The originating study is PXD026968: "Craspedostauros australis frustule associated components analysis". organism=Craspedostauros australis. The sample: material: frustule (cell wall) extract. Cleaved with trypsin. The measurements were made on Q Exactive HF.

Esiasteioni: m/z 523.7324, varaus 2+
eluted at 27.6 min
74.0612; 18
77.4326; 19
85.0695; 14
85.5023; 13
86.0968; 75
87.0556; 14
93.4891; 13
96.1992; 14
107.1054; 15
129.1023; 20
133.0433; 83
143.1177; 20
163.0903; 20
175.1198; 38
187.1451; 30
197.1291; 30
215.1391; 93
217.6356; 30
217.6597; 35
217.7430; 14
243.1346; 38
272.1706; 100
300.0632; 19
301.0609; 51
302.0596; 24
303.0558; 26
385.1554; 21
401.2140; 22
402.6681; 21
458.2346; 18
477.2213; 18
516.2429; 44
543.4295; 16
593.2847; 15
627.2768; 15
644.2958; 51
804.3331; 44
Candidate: ELC[Carbamidomethyl]QDEPR
Confidence in the match: almost certain
PTMs: carbamidomethylation on C3; Molecular formula: C41H67N13O17S; Bonds covered: 6 of 7; Neutral mass: 1045.450 Da
Assigned peaks: 175.1198: y1; 272.1706: y2; 401.2140: y3; 516.2429: y4; 644.2958: y5; 804.3331: y6; 402.6681: y6(2+); 243.1346: b2; 627.2768: y5-17; 385.1554: b3-18; 215.1391: a2; 86.0968: immonium L/I; 133.0433: immonium C(cam)